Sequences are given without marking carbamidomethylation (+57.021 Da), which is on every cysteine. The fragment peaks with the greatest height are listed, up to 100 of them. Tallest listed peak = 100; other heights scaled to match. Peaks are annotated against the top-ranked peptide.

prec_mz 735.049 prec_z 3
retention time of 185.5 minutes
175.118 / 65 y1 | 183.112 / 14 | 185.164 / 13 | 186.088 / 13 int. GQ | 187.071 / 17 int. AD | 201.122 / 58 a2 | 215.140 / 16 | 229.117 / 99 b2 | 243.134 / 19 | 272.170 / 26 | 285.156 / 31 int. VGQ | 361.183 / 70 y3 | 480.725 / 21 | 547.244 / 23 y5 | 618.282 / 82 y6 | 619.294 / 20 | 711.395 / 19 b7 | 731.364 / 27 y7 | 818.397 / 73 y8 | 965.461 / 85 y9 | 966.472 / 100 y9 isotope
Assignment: VEVGQVVAAGQTVFSLAADGER (good)
Modified residues: none
Elemental formula: C95H155N27O33
Calculated monoisotopic mass: 2202.1281 Da
Matched intensity: 85%
Cleavages seen: 9 of 21
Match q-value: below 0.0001
Protein's organism: Pseudomonas aeruginosa
Stretches of unproven order: V1-E2, V3-V7, A8-V13, A18-D19, G20-E21

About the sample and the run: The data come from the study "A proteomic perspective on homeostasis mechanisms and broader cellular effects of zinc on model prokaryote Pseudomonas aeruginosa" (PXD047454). The sample was taken from Pseudomonas aeruginosa PAO1. Experimental condition: material: cells; medium: M9 minimal medium; time: 16 h (mid-log phase). Digestion enzyme: trypsin. MS instrument: Q Exactive.